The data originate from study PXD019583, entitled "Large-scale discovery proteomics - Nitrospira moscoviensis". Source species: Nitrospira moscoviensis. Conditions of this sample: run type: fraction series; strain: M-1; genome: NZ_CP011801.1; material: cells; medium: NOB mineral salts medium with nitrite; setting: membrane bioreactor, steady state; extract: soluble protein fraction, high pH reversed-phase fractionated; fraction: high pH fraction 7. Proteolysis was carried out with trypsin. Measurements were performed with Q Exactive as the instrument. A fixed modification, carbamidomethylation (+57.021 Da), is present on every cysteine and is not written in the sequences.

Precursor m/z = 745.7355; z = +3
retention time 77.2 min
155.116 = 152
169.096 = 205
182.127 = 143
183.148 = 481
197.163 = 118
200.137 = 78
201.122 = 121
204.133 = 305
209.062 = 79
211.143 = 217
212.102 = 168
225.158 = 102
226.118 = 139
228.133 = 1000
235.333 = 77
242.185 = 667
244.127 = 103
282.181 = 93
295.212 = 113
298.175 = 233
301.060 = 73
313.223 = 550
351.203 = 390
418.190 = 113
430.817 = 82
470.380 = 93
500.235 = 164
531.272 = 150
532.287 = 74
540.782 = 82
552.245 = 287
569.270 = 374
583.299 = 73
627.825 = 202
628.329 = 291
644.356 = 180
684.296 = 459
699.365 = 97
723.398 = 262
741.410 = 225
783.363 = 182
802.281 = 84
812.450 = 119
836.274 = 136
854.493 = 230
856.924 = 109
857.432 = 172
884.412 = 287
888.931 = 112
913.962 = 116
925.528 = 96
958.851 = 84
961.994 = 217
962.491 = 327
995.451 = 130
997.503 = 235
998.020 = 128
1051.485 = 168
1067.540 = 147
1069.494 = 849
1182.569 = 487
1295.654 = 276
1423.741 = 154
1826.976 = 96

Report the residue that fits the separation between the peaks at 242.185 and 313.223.
Between the peaks lies a gap of 71.038, matching alanine (A), for which the residue mass is 71.037.

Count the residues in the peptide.
20 amino acid residues.

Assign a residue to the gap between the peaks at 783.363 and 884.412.
The difference is 101.049, which corresponds to threonine (T), residue mass 101.048.

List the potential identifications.
IKAPISSDKLIGQTVDW(+31.99)FGK
Assignment confidence: 90%

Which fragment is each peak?
  169.096 internal AP
  183.148 internal PI-CO
  200.137 internal KA
  201.122 internal IS
  204.133 y2
  211.143 internal PI
  225.158 b2-NH3
  242.185 b2
  244.127 internal DK
  282.181 internal API
  295.212 b3-H2O
  298.175 internal PIS
  313.223 b3
  351.203 y3
  418.190 internal SSDK
  500.235 internal PISSD
  552.245 y4-NH3
  569.270 y4
  628.329 internal PISSDK
  684.296 y5
  783.363 y6
  812.450 b8
  856.924 y15^2
  857.432 y15^2+i
  884.412 y7
  961.994 y17^2
  962.491 y17^2+i
  995.451 y8-NH3
  997.503 y18^2
  1051.485 y9-H2O
  1069.494 y9
  1182.569 y10
  1295.654 y11
  1423.741 y12